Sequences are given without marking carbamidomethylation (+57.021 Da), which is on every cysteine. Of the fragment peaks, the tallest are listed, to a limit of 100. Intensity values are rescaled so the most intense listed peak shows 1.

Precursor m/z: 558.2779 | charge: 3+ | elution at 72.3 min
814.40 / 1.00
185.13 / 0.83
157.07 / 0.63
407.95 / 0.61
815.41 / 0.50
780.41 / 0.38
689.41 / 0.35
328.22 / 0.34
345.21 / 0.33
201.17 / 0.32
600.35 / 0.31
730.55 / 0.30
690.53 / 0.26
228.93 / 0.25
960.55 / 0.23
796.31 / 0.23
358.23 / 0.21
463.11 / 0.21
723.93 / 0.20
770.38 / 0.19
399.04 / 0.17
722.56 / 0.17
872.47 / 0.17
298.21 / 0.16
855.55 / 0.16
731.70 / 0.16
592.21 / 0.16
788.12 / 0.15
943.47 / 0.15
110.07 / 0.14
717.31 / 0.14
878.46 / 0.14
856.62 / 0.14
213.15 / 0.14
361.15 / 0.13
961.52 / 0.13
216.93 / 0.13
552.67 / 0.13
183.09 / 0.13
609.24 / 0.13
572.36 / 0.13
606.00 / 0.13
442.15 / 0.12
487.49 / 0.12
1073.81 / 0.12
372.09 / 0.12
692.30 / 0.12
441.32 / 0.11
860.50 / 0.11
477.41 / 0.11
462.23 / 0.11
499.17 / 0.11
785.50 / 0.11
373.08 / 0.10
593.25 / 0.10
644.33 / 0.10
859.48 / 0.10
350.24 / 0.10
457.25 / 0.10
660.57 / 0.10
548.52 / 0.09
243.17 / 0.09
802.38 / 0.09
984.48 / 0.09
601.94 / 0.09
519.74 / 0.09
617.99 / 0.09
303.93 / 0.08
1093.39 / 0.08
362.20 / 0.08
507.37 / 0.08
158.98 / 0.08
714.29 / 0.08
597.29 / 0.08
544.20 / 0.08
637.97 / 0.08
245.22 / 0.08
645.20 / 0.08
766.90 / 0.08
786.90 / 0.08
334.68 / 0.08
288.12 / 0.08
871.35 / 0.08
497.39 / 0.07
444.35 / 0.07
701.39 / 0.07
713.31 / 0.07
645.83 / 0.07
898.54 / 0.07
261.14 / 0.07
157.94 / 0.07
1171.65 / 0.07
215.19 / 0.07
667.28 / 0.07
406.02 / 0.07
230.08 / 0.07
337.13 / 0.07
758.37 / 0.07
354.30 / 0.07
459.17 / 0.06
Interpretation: IDSFHITGLPDNSEK
Estimated probability: 0.99
Modified residues: none; Molecular formula: C73H113N19O26; Calculated mass: 1671.8104 Da; Mass error: +0.9 ppm; Matched intensity: 36%; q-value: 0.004; From protein: Intermembrane lipid transfer protein VPS13A (VPS13A, Q96RL7); Residues whose order the peaks leave open: D2-F4, N12-K15
Peaks accounted for: 477.41 -> y4, 592.21 -> y5, 689.41 -> y6, 802.38 -> y7, 859.48 -> y8, 960.55 -> y9, 606.00 -> y11^2+, 780.41 -> y14^2+, 463.11 -> b4, 600.35 -> b5, 713.31 -> b6, 814.40 -> b7, 407.95 -> b7^2+, 871.35 -> b8, 984.48 -> b9, 459.17 -> y4-H2O, 298.21 -> b3-H2O, 201.17 -> a2, 288.12 -> a3, 345.21 -> y6^2+ or y3-H2O, 552.67 -> p-H2O^3+, 110.07 -> immonium H, 815.41 -> b7 iso1, 961.52 -> y9 iso1

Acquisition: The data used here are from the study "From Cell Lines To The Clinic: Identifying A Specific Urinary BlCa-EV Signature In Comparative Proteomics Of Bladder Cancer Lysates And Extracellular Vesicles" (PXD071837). Organism of origin: Homo sapiens. Digestion of the proteins employed trypsin. Fragmentation by HCD; spectra measured on Orbitrap Eclipse. Expect fragment mass errors of up to 0.5 m/z.